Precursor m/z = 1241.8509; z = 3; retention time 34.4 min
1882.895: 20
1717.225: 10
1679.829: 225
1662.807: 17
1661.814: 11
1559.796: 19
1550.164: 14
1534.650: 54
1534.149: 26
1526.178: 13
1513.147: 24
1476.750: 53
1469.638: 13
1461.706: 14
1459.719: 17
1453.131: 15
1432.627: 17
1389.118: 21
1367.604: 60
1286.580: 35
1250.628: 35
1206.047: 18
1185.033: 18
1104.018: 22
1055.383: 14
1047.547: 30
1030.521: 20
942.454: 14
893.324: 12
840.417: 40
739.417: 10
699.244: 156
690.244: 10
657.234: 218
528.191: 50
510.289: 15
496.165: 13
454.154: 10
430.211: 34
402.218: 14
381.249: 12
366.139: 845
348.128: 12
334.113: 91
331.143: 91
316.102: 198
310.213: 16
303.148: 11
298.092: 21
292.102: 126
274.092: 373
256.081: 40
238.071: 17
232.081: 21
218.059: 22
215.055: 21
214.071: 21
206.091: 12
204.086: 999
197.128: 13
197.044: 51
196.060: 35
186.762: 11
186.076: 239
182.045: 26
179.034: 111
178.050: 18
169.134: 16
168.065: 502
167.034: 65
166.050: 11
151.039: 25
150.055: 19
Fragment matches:
168.065,ox HexNAc-2H2O
169.134,VP-CO internal
186.076,ox HexNAc-H2O
197.128,VP internal
204.086,ox HexNAc
218.059,b2+
274.092,ox NeuAc-H2O
292.102,ox NeuAc
303.148,a3+
310.213,LVP internal
331.143,b3+
366.139,ox HexHexNAc
381.249,PVLA internal
402.218,a4+
430.211,b4+
510.289,PVLAE internal
528.191,ox Hex2HexNAc
657.234,ox HexHexNAcNeuAc
739.417,b7+
840.417,Y1++
1030.521,y9-NH3+
1047.547,y9+
1104.018,Y4++
1185.033,Y5++
1476.750,Y0+
1679.829,Y1+
1882.895,Y2+
Matches:
1. C(+57.02)GLVPVLAENYN(+2245.80)K selected as M+1 [good]
PTMs: carbamidomethylation on C1 and an N-glycan of composition HexNAc5Hex4NeuAc2 on N12
Theoretical neutral mass: 3721.5432 Da
Explained intensity: 73%
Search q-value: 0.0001
Measured neutral mass: 3722.531 Da (M+1 peak)

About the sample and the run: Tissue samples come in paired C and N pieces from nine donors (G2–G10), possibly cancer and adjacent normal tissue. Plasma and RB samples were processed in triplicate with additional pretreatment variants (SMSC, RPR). The proteins were cleaved with trypsin. Tandem mass spectra were obtained by HCD.